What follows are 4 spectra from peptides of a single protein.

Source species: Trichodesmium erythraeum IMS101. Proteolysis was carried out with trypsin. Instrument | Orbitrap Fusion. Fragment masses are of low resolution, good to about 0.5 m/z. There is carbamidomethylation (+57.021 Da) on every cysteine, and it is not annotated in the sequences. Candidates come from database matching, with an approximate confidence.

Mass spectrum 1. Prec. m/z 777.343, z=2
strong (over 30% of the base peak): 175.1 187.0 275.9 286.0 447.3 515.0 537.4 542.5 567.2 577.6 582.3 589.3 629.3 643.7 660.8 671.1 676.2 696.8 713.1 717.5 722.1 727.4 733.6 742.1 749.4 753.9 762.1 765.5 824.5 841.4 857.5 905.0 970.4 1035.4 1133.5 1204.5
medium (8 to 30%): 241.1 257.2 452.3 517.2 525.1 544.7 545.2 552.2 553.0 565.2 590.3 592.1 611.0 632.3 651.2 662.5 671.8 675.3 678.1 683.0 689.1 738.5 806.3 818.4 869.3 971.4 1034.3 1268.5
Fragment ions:
y1 +R	175.1
y5	629.3
y8 +EEM[+15.9949]	1034.3
y10 +AY	1268.5
b2 +DA	187.0
b3 +V	286.0
y11-H2O^2	675.3
Proposed sequence: DAVAYEEM[+15.9949]PELDR 0.99

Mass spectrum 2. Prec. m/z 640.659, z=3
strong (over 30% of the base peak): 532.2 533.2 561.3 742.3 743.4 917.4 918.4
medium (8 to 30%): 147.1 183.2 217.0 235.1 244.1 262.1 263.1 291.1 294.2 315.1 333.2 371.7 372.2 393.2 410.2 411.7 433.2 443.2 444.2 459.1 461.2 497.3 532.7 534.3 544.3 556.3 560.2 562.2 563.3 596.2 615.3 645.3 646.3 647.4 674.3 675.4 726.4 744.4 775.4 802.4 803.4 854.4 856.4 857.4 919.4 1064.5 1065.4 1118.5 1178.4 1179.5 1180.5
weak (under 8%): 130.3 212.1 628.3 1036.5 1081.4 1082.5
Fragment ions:
y1 +K	147.1
y3 +GE	333.2
y4 +Q	461.2
y5 +A	532.2
y6 +I	645.3
y7 +P	742.3
y7^2	371.7
y8 +N	856.4
y10 +DF	1118.5
y10^2	560.2
b3 +FRE	433.2
b3^2	217.0
b4 +Q	561.3
b5 +I	674.3
b6 +Q	802.4
b7 +D	917.4
b7^2	459.1
b8 +F	1064.5
b8^2	532.7
b9 +N	1178.4
y3-H2O	315.1
y4-H2O	443.2
y4-NH3	444.2
y6-NH3	628.3
a5	646.3
a8	1036.5
b4 iso1	562.2
b5 iso1	675.4
y7 iso1	743.4
y8 iso1	857.4
b7 iso1	918.4
b8 iso1	1065.4
Proposed sequence: FREQIQDFNPIAQGEK 0.99

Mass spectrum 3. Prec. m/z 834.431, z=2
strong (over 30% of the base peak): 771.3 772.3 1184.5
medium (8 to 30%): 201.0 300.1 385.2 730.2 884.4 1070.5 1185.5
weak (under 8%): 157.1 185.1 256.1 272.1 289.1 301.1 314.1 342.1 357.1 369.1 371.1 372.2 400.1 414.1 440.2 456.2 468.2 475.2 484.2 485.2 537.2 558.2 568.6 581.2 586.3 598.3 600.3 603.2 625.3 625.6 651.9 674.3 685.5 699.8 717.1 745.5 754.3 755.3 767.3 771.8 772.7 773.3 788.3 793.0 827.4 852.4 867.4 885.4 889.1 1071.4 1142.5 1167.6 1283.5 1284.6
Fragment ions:
y2 +NR	289.1
y4 +GE	475.2
y5 +Q	603.2
y6 +A	674.3
y7 +P	771.3
y8 +I	884.4
y9 +W	1070.5
y10 +N	1184.5
y11 +V	1283.5
b2 +AI	185.1
b3 +A	256.1
b4 +E	385.2
b5 +V	484.2
b6 +N	598.3
y2-NH3	272.1
y3-H2O	400.1
y7-NH3	754.3
y8-NH3	867.4
y10-NH3	1167.6
b6-NH3	581.2
b7-NH3	767.3
a4	357.1
a5	456.2
y8 iso1	885.4
y9 iso1	1071.4
y10 iso1	1185.5
y11 iso1	1284.6
Proposed sequence: AIAEVNWIPAQGENR 0.99

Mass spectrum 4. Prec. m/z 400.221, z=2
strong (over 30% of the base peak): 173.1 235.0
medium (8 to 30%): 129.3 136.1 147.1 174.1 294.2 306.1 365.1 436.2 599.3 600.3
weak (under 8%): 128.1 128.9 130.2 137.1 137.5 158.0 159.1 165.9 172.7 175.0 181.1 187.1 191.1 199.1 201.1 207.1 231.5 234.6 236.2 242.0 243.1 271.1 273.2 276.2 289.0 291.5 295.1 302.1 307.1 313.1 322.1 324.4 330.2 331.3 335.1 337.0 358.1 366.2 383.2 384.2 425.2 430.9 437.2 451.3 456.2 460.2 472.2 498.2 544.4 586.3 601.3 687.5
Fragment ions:
y1 +K	147.1
y2 +F	294.2
y3 +A	365.1
y4 +A	436.2
y5 +Y	599.3
b2 +SI	201.1
y2-H2O	276.2
a2	173.1
Imm-Y	136.1
y3 iso1	366.2
y5 iso1	600.3
Proposed sequence: SIYAAFK 0.98

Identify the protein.
Isoleucine--tRNA ligase (ileS, Q10YK7).

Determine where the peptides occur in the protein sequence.
SIYAAFK (213-219), AIAEVNWIPAQGENR (445-459), DAVAYEEMPELDR (693-705), FREQIQDFNPIAQGEK (867-882).

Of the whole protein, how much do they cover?
That is 51 of 1152 residues, so 4%.